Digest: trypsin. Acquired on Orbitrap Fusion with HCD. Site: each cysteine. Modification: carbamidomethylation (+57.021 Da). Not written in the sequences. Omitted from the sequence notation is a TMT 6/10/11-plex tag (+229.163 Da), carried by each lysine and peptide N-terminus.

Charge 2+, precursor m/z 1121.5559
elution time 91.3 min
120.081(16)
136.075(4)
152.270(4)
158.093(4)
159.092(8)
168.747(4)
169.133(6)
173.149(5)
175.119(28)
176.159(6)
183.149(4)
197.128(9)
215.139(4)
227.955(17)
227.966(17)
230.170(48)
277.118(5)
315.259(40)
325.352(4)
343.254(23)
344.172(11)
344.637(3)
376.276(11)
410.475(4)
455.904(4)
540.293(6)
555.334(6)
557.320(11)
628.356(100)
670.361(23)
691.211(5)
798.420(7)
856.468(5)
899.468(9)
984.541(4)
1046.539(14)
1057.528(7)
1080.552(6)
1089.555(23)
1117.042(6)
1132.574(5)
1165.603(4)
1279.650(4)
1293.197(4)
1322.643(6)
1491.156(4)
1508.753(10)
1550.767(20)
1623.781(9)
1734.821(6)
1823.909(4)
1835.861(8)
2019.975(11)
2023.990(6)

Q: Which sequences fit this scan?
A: IM[Oxidation]EDQTFFELDAPVWR (0.99)

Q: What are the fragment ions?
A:
| m/z | ion |
|---|---|
| 120.08 | imm(F) |
| 158.09 | y1-NH3 |
| 159.09 | imm(W) |
| 169.13 | int. PV-CO |
| 175.12 | y1 |
| 197.13 | int. PV |
| 230.17 | intact tag |
| 277.12 | int. FE |
| 315.26 | a1 |
| 343.25 | b1 |
| 344.17 | y2-NH3 |
| 540.29 | y4-NH3 |
| 555.33 | b3-CH4SO |
| 557.32 | y4 |
| 628.36 | y5 |
| 670.36 | b4-CH4SO |
| 798.42 | b5-CH4SO |
| 856.47 | y7 |
| 899.47 | b6-CH4SO |
| 1046.54 | b7-CH4SO |
| 1089.56 | p-CH4SO++ |
| 1132.57 | y9 |
| 1279.65 | y10 |
| 1322.64 | b9-CH4SO |
| 1508.75 | y12 |
| 1550.77 | b11-CH4SO |
| 1623.78 | y13 |
| 1734.82 | y14-H2O |
| 1835.86 | y15-CH4SO |

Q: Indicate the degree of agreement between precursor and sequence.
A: The theoretical m/z is 1121.5562, which gives an error of -0.3 ppm.

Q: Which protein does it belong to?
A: Pyruvate dehydrogenase E1 component subunit beta, mitochondrial (Pdhb, Q7K5K3), residues 305 to 320.

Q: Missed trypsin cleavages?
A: None.

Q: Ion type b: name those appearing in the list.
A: b1.